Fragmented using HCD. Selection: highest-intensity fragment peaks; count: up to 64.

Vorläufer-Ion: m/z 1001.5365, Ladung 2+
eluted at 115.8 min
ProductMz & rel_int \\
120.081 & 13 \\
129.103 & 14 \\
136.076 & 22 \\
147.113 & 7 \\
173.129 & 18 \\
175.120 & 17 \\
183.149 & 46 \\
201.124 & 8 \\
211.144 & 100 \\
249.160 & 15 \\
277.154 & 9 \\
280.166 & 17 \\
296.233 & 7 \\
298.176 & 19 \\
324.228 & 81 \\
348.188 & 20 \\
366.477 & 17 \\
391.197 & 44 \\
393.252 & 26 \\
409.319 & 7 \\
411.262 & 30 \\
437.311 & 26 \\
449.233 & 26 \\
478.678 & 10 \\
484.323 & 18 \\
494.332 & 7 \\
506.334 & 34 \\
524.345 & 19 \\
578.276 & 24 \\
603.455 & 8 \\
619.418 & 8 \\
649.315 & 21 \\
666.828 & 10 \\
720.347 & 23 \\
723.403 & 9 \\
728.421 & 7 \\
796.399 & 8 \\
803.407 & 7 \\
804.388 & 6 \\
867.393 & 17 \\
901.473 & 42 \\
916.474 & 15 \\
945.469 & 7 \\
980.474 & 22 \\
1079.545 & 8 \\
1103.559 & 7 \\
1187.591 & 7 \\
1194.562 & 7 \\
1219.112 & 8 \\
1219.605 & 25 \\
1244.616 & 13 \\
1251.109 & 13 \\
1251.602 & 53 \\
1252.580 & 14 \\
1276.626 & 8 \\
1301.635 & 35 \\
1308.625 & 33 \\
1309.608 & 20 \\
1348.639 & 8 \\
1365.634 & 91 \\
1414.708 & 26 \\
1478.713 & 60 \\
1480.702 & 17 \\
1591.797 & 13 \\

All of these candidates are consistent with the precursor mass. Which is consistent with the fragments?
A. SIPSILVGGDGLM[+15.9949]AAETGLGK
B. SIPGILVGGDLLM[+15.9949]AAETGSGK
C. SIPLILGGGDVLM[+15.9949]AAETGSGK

Option: C; peptide: SIPLILGGGDVLM[+15.9949]AAETGSGK. Matched b and y ions per candidate: 4 for A, 11 for B and 21 for C.

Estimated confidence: confident, 99%
Fragment ions:
147.11	y1
348.19	y4
449.23	y5
578.28	y6
649.32	y7
720.35	y8
867.39	y9
980.47	y10
1079.55	y11
1194.56	y12
1251.60	y13
1308.63	y14
1365.63	y15
1478.71	y16
1591.80	y17
796.40	y17^2
901.47	y19^2
201.12	b2
298.18	b3
411.26	b4
524.35	b5
129.10	y1-H2O
916.47	y10-CH4SO
1187.59	y13-CH4SO
1244.62	y14-CH4SO
1301.64	y15-CH4SO
280.17	b3-H2O
393.25	b4-H2O
506.33	b5-H2O
619.42	b6-H2O
173.13	a2
183.15	int IP-CO
211.14	int IP
324.23	int IPL
437.31	int IPLI
494.33	int PLILG